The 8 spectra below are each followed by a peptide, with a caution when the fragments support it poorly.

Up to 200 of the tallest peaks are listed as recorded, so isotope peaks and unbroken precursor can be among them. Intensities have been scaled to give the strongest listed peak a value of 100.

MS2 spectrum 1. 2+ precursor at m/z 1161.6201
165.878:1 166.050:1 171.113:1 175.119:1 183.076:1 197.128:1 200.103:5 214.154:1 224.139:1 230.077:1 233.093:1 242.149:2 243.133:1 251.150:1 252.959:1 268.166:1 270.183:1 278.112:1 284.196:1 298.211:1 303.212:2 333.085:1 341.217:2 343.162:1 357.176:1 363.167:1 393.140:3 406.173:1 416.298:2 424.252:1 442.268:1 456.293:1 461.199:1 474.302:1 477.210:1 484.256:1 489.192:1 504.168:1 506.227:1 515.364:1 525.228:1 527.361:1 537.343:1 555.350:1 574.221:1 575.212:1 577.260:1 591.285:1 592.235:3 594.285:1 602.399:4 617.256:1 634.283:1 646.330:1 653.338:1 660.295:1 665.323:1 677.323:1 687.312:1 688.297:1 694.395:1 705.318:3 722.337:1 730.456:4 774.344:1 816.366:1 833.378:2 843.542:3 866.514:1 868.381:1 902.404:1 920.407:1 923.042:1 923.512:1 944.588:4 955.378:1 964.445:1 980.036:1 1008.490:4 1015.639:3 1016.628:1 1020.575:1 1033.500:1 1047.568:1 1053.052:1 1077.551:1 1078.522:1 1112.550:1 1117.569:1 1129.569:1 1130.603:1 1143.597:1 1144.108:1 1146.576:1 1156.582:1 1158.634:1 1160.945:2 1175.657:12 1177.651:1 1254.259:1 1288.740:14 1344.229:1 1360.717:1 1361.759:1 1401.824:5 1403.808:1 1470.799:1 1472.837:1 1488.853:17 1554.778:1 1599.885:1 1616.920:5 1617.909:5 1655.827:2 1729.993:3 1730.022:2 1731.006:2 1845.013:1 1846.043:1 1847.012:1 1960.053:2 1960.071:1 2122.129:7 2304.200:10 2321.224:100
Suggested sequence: AQYNDLQSLLC(cam)ATLQSVLRK at M+1 (0.99)
Formula: C100H169N29O32S
Calculated mass: 2320.2209 Da
Matched intensity: 77%
Bonds covered: 16 of 19
Organism: Nematostella vectensis
Peak annotations:
- precursor, 2321.224
- y13, 1488.853
- y11, 1288.740
- y10, 1175.657
- y18, 2122.129
- y12, 1401.824
- y14, 1616.920
- b2, 200.103
- y6, 730.456
- y8, 944.588
- y5, 602.399
- y15, 1729.993
- b5, 592.235
- internal YND, 393.140
- y7, 843.542
- b6, 705.318
- b7, 833.378
- y3, 416.298
- y15 M+1, 1731.006
- y2, 303.212
- internal LQ, 242.149
- b6-NH3, 688.297
- y16, 1845.013
- b3, 363.167
- internal LQ-CO, 214.154
- b2-NH3, 183.076
- y17++, 980.036
- b8, 920.407
- b5-NH3, 575.212
- y14-NH3, 1599.885
- b10, 1146.576
- y18-NH3++, 1053.052
- b6-H2O, 687.312
- internal YN, 278.112
- internal ND, 230.077
- b4, 477.210
- b9, 1033.500
- y4, 515.364
- y10-NH3, 1158.634
- a6, 677.323
- internal LQSL, 442.268
- internal DLQ, 357.176
- internal QYN, 406.173
- internal YNDL, 506.227
- b8-H2O, 902.404
- b5-H2O, 574.221
- internal NDL, 343.162
- internal SVLR, 456.293

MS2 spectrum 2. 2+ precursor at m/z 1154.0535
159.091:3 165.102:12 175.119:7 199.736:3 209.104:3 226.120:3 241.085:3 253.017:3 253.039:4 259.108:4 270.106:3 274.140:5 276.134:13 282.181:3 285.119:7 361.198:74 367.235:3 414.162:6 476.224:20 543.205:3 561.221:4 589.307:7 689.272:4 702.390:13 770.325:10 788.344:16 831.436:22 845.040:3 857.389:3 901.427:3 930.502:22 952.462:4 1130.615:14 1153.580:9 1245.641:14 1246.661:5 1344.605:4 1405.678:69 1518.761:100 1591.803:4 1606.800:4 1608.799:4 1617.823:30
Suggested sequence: SGGTEEQVLC(cam)DSIVELIDWR at M+1 (0.99)
Formula: C98H156N26O36S
Calculated mass: 2305.0896 Da
Matched intensity: 81%
Bonds covered: 13 of 19
Organism: Nematostella vectensis
Peak annotations:
- y12, 1518.761
- y2, 361.198
- y11, 1405.678
- y13, 1617.823
- y7, 930.502
- y6, 831.436
- y3, 476.224
- b8, 788.344
- y9, 1130.615
- y10, 1245.641
- y5, 702.390
- b8-H2O, 770.325
- y1, 175.119
- b4-H2O, 285.119
- y4, 589.307
- b5-H2O, 414.162
- b7, 689.272
- b6, 561.221
- b9, 901.427
- b6-H2O, 543.205
- Imm-W, 159.091

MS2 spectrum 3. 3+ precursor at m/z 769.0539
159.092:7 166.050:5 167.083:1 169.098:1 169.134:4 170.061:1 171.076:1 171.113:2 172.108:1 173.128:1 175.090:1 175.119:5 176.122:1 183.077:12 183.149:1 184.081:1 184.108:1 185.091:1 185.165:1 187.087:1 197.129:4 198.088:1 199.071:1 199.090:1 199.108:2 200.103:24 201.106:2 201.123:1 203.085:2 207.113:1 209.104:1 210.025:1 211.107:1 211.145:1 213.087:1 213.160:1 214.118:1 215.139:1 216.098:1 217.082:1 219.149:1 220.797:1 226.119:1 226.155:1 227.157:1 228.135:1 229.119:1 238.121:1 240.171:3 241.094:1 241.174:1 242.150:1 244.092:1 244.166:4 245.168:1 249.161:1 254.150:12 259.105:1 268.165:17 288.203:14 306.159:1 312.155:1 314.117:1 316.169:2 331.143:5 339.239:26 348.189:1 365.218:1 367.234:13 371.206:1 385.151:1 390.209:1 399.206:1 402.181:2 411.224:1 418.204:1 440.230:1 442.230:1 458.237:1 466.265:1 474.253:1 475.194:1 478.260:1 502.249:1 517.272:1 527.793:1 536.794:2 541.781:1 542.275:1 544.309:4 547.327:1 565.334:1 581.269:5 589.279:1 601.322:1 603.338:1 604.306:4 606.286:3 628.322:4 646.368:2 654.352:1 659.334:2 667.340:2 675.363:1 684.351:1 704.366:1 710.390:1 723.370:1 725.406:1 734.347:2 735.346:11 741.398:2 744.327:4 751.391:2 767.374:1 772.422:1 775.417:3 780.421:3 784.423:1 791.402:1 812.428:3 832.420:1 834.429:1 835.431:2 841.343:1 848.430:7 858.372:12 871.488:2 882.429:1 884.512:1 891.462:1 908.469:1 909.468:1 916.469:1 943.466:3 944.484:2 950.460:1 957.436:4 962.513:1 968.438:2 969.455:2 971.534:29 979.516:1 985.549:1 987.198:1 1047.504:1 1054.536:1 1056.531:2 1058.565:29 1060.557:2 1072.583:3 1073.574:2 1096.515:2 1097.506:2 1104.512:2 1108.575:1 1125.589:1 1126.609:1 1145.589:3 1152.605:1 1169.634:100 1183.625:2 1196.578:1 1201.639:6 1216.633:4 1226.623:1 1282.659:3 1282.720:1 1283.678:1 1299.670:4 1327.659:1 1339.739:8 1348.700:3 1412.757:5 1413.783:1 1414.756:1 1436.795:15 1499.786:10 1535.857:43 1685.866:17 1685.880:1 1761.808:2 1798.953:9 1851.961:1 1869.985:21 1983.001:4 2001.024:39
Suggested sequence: DPVVQQLQAQVQSFQSESQR at M+3 (0.60)
Peak annotations:
- y6 M+1, 735.346
- y1, 175.119
- b7, 780.421
- y5, 606.286
- y8, 968.438
- b6, 667.340
- y9, 1096.515
- y6, 734.347
- y3, 390.209
- b3, 312.155
- y15++, 882.429
- b4, 411.224
- y10-H2O++, 589.279
- b8-NH3, 891.462
- b9, 979.516
- b2, 213.087
- b8 M+1, 909.468
- b8, 908.469
- b9-NH3, 962.513
- y1 M+1, 176.122
- a2, 185.091

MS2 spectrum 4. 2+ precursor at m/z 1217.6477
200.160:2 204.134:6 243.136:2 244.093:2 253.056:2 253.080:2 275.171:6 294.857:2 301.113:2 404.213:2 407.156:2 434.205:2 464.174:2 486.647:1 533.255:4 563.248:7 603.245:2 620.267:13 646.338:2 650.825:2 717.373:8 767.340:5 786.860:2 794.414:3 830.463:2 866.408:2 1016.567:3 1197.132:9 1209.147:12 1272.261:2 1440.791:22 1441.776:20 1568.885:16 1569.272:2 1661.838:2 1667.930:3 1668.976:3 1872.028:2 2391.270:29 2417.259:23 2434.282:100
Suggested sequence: (carb)-LYNEGFVKPVIDSVLALEEAGK (0.90)
Formula: C111H176N26O35
Calculated mass: 2433.2791 Da
Matched intensity: 69%
Bonds covered: 14 of 21
Organism: Nematostella vectensis
Peak annotations:
- precursor, 2434.282
- y14, 1440.791
- y15, 1568.885
- b5, 620.267
- precursor-NH3++, 1209.147
- y7, 717.373
- b4, 563.248
- y3, 275.171
- y2, 204.134
- b6, 767.340
- y5, 533.255
- y16, 1667.930
- b14-NH3++, 794.414
- y10, 1016.567
- internal YNEG, 464.174
- b7, 866.408
- y4, 404.213
- y6, 646.338
- y8, 830.463
- internal YNE, 407.156
- y18, 1872.028
- internal NEG, 301.113
- b3, 434.205
- b5-NH3, 603.245

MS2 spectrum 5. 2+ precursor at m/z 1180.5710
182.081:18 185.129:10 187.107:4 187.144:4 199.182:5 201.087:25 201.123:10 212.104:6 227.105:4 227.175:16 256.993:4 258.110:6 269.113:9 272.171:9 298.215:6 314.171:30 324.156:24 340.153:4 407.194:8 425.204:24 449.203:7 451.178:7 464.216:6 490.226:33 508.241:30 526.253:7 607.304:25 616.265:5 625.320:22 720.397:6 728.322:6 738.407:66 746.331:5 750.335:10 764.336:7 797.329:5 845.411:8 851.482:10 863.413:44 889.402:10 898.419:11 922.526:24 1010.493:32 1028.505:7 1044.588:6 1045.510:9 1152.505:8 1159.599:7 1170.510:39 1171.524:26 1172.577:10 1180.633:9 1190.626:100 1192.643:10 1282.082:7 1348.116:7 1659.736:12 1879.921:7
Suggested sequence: EAIFTSDVFC(cam)PPETTVLLASY (0.90)
Formula: C108H162N22O35S
Calculated mass: 2359.1294 Da
Matched intensity: 49%
Bonds covered: 9 of 20
Organism: Nematostella vectensis
Peak annotations:
- y11, 1190.626
- b8, 863.413
- b10, 1170.510
- b9, 1010.493
- b3, 314.171
- b2, 201.087
- internal PPE, 324.156
- internal PPET, 425.204
- internal PPETTV, 625.320
- y1, 182.081
- y2, 269.113
- b10-H2O, 1152.505
- b8-H2O, 845.411
- internal FTSD, 451.178
- internal SDVF, 449.203
- b7, 764.336
- internal PPETT, 526.253
- internal LLA, 298.215
- b7-H2O, 746.331
- y3, 340.153

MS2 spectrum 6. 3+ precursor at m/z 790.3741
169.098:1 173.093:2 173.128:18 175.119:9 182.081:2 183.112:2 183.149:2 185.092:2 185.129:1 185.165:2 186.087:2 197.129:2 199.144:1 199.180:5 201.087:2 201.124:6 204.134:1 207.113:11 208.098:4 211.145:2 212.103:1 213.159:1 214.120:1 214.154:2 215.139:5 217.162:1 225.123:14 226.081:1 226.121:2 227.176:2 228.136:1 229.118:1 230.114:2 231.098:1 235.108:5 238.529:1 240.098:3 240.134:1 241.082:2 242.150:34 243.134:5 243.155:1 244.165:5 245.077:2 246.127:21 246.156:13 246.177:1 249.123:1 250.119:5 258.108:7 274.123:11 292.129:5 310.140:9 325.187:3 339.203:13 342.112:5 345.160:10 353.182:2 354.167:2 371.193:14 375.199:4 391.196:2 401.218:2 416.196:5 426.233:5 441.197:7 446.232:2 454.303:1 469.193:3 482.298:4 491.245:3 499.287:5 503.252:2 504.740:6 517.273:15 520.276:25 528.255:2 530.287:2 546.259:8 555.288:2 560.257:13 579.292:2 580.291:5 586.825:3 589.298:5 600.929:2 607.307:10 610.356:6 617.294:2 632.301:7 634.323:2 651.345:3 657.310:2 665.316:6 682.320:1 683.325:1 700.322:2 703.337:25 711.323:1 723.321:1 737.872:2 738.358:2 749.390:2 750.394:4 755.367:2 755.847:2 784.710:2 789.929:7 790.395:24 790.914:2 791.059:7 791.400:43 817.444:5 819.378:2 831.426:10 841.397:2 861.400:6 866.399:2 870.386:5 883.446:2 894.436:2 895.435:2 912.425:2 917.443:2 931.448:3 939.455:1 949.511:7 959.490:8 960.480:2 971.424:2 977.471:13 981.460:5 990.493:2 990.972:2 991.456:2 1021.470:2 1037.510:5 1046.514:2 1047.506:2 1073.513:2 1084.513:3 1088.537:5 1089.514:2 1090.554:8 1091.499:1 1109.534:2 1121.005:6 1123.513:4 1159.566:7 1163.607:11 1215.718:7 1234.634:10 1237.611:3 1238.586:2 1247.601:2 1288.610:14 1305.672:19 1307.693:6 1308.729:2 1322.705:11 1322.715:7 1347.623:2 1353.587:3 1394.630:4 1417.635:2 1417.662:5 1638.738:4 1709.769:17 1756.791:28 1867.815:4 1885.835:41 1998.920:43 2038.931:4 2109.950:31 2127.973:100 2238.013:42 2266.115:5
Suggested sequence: LQELEN(-nh3)ELEEAEQKADAAEAR (0.70)
Peak annotations:
- y19, 2127.973
- y18, 1998.920
- y20-H2O, 2238.013
- y17, 1885.835
- b2, 242.150
- y19-H2O, 2109.950
- y16, 1756.791
- y7, 703.337
- y5, 517.273
- y12, 1288.610
- b3, 371.193
- b2-NH3, 225.123
- y2, 246.156
- y8, 831.426
- y1, 175.119
- y9, 959.490
- y6, 632.301
- internal QE, 258.108
- y11, 1159.566
- internal EL, 243.134
- y16-NH3++, 870.386
- y10, 1088.537
- y13, 1417.662
- y11++, 580.291
- internal EL-CO, 215.139
- y3, 375.199
- y17-H2O, 1867.815
- internal QE-H2O, 240.098
- internal ELEN(-nh3), 469.193
- b3-H2O, 353.182
- b3-NH3, 354.167
- precursor-NH3+++, 784.710
- y4, 446.232
- y18-NH3++, 991.456
- a2, 214.154
- internal EA-CO, 173.093
- internal EA, 201.087
- y13-H2O++, 700.322
- y18-H2O++, 990.972
- internal QE-CO, 230.114
- b2 M+1, 243.155

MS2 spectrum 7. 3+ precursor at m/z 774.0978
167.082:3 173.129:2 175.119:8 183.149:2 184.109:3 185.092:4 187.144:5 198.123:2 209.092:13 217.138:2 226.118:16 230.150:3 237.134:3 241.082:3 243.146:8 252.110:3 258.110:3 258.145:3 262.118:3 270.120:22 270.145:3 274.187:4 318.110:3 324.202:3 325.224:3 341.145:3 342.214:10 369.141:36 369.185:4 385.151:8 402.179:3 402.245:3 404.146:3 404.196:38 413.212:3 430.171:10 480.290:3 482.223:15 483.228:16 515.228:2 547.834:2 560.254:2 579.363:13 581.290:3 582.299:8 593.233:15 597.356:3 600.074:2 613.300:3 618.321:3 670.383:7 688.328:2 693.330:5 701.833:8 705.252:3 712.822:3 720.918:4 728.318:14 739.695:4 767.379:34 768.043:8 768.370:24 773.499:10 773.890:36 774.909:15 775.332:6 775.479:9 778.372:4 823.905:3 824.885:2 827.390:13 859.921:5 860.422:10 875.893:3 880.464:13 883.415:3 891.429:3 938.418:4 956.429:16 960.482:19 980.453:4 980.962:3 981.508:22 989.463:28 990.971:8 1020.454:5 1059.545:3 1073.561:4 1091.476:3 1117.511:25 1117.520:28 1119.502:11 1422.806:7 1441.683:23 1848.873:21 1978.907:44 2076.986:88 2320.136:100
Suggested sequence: TKLHVKPSISTFTLGQVNVHN (0.99)
Formula: C104H170N30O30
Calculated mass: 2319.2699 Da
Matched intensity: 16%
Bonds covered: 10 of 20
Organism: Nematostella vectensis
Peak annotations:
- y7, 767.379
- y9, 981.508
- y2, 270.120
- y4, 483.228
- y8, 880.464
- b5, 579.363
- y5, 582.299
- b13-H2O, 1422.806
- b12++, 670.383
- y6-NH3, 693.330
- b13++, 720.918
- y3, 369.185
- b4, 480.290
- b3-H2O, 325.224
- b2, 230.150
- y2-H2O, 252.110

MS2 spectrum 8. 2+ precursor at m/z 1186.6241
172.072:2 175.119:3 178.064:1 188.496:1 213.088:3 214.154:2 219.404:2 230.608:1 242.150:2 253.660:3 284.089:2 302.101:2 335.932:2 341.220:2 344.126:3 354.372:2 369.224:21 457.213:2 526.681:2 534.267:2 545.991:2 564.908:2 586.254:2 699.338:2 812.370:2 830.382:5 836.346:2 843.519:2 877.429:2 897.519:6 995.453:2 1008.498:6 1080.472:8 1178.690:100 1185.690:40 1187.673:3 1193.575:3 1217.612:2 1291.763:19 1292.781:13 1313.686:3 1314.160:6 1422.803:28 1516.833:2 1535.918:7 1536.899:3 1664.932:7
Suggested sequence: YSPDMLELMLPAISNLTLPPR at M+1 (0.90)
Formula: C107H175N25O31S2
Calculated mass: 2370.2327 Da
Matched intensity: 64%
Bonds covered: 8 of 20
Organism: Nematostella vectensis
Peak annotations:
- y11, 1178.690
- y13, 1422.803
- y3, 369.224
- y12, 1291.763
- b9, 1080.472
- y15, 1664.932
- y14, 1535.918
- y8, 897.519
- b10, 1193.575
- y1, 175.119
- internal PDM, 344.126
- internal PD, 213.088
- b7, 836.346
- internal PDMLEL, 699.338
- internal PDMLE, 586.254
- internal PDML, 457.213

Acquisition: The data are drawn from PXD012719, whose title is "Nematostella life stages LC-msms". The sample under study is from Nematostella vectensis. The study compares proteomes, especially toxin abundances, across life stages of the sea anemone Nematostella vectensis. Unfertilized eggs (4 replicates) were re-run separately from other stages to avoid carry-over of abundant adult toxins, and one adult female sample was re-run for comparability with the earlier dataset. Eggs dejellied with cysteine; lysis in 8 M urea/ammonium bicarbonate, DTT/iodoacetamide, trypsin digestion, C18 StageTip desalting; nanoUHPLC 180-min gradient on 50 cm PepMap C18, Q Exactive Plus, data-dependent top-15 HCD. Enzyme used for proteolysis: trypsin. Fragments with a clear isotope pattern were recalculated as singly charged ions.